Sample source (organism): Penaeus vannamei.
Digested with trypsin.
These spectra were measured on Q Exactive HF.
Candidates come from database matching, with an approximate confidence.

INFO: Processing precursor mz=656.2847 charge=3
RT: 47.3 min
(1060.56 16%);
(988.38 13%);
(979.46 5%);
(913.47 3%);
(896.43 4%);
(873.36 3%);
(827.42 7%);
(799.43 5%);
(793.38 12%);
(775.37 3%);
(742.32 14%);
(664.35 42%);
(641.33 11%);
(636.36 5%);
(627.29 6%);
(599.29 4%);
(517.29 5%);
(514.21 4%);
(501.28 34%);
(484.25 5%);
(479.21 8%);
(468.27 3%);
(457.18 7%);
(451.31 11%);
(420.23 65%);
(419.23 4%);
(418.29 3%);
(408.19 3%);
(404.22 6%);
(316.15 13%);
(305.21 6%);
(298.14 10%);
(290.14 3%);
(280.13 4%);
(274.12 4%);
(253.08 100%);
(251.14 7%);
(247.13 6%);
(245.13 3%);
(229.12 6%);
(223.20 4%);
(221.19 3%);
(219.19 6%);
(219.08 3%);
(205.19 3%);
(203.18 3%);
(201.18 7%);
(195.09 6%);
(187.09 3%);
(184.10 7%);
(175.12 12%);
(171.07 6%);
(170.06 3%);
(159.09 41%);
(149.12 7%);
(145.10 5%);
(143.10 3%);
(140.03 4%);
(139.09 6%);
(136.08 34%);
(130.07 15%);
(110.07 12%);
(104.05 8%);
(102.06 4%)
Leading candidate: HGFDGLDMDWEYPTQR
Certainty: 99%
Chemical formula: C87H119N23O28S; Calculated mass: 1965.8316 Da; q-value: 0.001; Observed mass: 1965.832 Da; Order not fixed by the main ion series: H1-G2, F3-D4, T14-Q15
Marked peaks: {"102.06": "immonium E", "104.05": "immonium M", "110.07": "immonium H", "136.08": "immonium Y", "159.09": "immonium W", "175.12": "y1", "195.09": "b2", "229.12": "internal LD", "251.14": "y4++", "404.22": "y3", "457.18": "b4", "484.25": "y4-NH3", "501.28": "y4", "514.21": "b5", "599.29": "a6", "627.29": "b6", "664.35": "y5", "742.32": "b7", "775.37": "y6-H2O", "793.38": "y6", "873.36": "b8", "979.46": "y7", "988.38": "b9"}